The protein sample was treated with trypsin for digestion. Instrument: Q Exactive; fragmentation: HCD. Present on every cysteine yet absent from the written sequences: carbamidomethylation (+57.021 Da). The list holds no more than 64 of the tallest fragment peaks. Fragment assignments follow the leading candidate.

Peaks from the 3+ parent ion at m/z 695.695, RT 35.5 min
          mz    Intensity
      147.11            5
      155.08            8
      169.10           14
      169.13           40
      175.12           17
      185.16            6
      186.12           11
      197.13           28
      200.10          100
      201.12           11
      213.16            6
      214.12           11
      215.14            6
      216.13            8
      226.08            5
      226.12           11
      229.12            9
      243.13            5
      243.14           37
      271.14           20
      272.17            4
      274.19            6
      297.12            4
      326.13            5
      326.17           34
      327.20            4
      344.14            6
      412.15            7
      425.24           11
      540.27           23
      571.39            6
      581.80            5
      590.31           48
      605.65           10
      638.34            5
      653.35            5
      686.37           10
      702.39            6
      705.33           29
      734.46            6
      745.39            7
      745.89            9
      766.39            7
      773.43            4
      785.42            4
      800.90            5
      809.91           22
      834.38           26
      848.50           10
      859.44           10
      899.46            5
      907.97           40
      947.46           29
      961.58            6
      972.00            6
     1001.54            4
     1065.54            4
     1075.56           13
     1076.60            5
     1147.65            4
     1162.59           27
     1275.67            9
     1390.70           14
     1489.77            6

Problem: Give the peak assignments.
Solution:
internal AP: 169.10
internal PV-CO: 169.13
y1: 175.12
internal PV: 197.13
b3: 200.10
internal IS: 201.12
internal LE-CO: 215.14
internal SK: 216.13
internal GAP: 226.12
internal VE: 229.12
internal LE: 243.13
a4: 243.14
b4: 271.14
y2: 274.19
internal EVD-H2O: 326.13
internal PVE: 326.17
internal EVD: 344.14
internal PVEV: 425.24
internal PVEVD: 540.27
y10++: 581.80
y5: 590.31
y11++: 638.34
internal PVEVDI: 653.35
y6: 705.33
y13++: 745.39
y13++ M+1: 745.89
y14-H2O++: 800.90
y14++: 809.91
y7: 834.38
y15++: 859.44
y16-NH3++: 899.46
y16++: 907.97
y8: 947.46
y18++: 972.00
y9: 1075.56
y10: 1162.59
y11: 1275.67
y12: 1390.70
y13: 1489.77

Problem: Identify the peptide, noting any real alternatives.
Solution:
#1 AAGAPVEVDISKLEN(+0.98)GQMVR: 0.99

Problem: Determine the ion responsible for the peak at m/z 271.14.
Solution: At m/z 271.14 the ion is b4, which denotes the first 4 residues (AAGA), charge 1+.

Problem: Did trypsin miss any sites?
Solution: 1, after K12.